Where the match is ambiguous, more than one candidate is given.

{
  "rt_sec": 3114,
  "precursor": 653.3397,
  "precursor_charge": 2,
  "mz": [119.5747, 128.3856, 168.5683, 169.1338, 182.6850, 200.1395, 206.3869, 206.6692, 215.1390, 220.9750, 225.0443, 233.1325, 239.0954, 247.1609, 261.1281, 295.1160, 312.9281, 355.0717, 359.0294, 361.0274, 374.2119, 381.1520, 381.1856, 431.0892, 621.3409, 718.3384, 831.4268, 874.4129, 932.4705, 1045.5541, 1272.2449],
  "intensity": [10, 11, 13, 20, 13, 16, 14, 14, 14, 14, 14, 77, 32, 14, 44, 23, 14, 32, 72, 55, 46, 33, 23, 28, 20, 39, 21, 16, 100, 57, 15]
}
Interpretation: M[Oxidation]LITINDDNIK (0.90)
PTMs: oxidation on M1
Chemical formula: C55H96N14O20S
Calculated mass: 1304.6646 Da
Explained intensity: 46%
Residues whose order the peaks leave open: M1-L2, N6-K11
Explained peaks: 215.1390 [int. IT], 233.1325 [a2+], 261.1281 [b2+], 374.2119 [b3+], 621.3409 [parent-CH4SO++], 718.3384 [y6+], 831.4268 [y7+], 932.4705 [y8+], 1045.5541 [y9+]

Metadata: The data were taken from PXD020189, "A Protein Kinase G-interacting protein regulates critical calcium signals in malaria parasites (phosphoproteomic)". The sample is from Plasmodium berghei ANKA. The study examines how the cGMP-dependent protein kinase PKG controls calcium signals in malaria parasites through its partner protein ICM1. Phosphoproteomic analysis in Plasmodium berghei gametocytes maps a densely phosphorylated ICM1 region whose phosphorylation depends on PKG activity. Sample conditions: strain: ANKA. The sample was digested using trypsin. Instrument | Orbitrap Fusion Lumos.